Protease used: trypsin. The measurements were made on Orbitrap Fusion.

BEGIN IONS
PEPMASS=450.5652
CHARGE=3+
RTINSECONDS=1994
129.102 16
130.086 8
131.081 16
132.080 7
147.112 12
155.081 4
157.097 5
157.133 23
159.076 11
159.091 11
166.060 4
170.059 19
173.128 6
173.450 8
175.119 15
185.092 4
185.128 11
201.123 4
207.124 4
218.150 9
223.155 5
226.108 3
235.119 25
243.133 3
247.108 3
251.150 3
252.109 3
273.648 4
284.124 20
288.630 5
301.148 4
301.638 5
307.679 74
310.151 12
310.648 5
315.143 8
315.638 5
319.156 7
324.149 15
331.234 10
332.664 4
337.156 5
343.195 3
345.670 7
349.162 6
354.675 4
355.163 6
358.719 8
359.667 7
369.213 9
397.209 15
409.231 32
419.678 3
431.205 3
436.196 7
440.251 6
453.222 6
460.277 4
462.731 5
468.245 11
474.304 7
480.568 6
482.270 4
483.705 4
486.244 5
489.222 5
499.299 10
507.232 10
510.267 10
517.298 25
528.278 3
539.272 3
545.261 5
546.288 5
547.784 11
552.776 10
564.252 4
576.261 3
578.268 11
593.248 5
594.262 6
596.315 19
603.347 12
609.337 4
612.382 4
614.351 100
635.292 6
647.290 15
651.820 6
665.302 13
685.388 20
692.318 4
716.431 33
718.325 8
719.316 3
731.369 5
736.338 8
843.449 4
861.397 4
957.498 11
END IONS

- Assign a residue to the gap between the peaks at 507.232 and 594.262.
  Gap: 87.030 | Match: serine (S) | Residue mass: 87.032

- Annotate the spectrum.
  147.11,y1 +K
218.15,y2 +A
331.23,y3 +I
460.28,y4 +E
517.30,y5 +G
614.35,y6 +P
307.68,y6++
685.39,y7 +A
343.20,y7++
843.45,y9 +SA
957.50,y10 +N
547.78,y11++ +H
596.32,y12++ +P
159.08,b2 +GT
507.23,b5 +PHN
594.26,b6 +S
665.30,b7 +A
736.34,b8 +A
129.10,y1-H2O
130.09,y1-NH3
201.12,y2-NH3
539.27,y11-NH3++
489.22,b5-H2O
288.63,b6-H2O++
647.29,b7-H2O
324.15,b7-H2O++
718.33,b8-H2O
719.32,b8-NH3
359.67,b8-H2O++
131.08,a2
155.08,int(PG)
157.13,int(IA-CO)
185.13,int(IA)
207.12,int(PH-CO)
235.12,int(PH)
243.13,int(EI)
252.11,int(HN)
284.12,int(PGE)
349.16,int(PHN)
355.16,int(APGE)
397.21,int(PGEI)
436.20,int(PHNS)
468.25,int(PGEIA)
578.27,int(PHNSAA)

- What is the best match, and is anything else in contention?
  * GTPHNSAAPGEIAK	secure

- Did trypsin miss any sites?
  Zero missed sites.

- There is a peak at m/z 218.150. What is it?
  The identity of the m/z 218.150 peak is y2: the last 2 residues (AK), charge 1+.

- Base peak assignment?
  It is y6 at m/z 614.351: the last 6 residues (PGEIAK), charge 1+.

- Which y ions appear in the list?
  y1, y2, y3, y4, y5, y6, y7, y9, y10, y11 and y12.